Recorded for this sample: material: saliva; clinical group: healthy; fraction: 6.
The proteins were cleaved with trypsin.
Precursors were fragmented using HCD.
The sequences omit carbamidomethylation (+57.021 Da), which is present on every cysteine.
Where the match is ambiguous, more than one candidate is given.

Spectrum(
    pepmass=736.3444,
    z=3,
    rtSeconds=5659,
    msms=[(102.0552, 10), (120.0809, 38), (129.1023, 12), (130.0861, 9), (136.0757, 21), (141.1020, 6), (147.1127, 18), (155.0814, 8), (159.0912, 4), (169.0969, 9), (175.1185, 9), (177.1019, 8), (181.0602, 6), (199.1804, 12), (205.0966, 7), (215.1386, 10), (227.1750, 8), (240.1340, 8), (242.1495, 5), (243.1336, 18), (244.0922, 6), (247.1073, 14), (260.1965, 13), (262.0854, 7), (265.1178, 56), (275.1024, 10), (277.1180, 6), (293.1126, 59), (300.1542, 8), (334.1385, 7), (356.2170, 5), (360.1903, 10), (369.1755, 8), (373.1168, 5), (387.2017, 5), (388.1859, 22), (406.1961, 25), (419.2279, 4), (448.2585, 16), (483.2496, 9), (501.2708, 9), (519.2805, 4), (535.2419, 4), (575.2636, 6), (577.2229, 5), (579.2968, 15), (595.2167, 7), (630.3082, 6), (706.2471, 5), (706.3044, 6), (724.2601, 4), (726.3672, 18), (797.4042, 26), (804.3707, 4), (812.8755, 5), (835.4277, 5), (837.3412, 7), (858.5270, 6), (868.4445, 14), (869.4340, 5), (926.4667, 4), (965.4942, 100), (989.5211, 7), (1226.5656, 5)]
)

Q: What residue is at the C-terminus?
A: Lysine [K].

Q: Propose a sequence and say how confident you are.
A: EYIIEGFENM(ox)PAAFMGMLK (almost certain)

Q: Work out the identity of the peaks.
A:
a1 102.0552
imm F 120.0809
y1-18 129.1023
y1-17 130.0861
imm Y 136.0757
internal PA-28 141.1020
y1 147.1127
internal PA 169.0969
internal GF-28 177.1019
internal II-28 199.1804
internal GF 205.0966
internal IE-28 215.1386
internal II 227.1750
internal PAA 240.1340
internal IE 243.1336
internal EN 244.0922
y2 260.1965
internal NM(ox) 262.0854
a2 265.1178
b2-18 275.1024
internal FE 277.1180
b2 293.1126
internal IEG 300.1542
internal EGF 334.1385
internal IIE 356.2170
internal PAAF 387.2017
b3-18 388.1859
b3 406.1961
y4 448.2585
y9^2 483.2496
b4-18 501.2708
b4 519.2805
internal PAAFMG 575.2636
y5 579.2968
b5-18 630.3082
y6 726.3672
y7 797.4042
y8 868.4445
y9 965.4942
y11 1226.5656

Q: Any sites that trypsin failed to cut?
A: Zero.

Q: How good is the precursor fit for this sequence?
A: We calculate m/z 736.3456, so the error is -1.6 ppm.

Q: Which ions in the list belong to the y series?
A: y1, y2, y4, y5, y6, y7, y8, y9 and y11.